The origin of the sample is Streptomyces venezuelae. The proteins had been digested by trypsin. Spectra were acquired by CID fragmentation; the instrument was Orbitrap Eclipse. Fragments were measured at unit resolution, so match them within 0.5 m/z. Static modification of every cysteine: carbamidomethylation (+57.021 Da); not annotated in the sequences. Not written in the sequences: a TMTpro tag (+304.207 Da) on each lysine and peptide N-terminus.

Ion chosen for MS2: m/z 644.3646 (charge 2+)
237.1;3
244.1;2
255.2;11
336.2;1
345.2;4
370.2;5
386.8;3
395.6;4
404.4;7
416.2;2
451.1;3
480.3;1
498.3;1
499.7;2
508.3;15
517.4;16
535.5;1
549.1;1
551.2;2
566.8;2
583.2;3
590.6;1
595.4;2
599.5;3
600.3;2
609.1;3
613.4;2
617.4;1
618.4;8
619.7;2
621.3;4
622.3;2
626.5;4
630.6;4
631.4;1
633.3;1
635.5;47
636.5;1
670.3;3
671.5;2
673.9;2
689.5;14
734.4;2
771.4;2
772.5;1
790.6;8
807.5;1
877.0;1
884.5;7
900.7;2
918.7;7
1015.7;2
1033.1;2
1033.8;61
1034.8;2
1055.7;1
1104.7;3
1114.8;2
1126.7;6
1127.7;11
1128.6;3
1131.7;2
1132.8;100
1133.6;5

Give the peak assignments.
237.1 y2-H2O, 255.2 y2, 370.2 y3, 404.4 b1, 517.4 b2, 618.4 b3, 635.5 precursor-H2O++, 670.3 y6, 689.5 b4, 771.4 y7, 790.6 b5, 884.5 y8, 918.7 b6, 1033.8 b7, 1034.8 b7 isotope, 1104.7 a8, 1132.8 b8

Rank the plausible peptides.
* VLTATQDVH	very high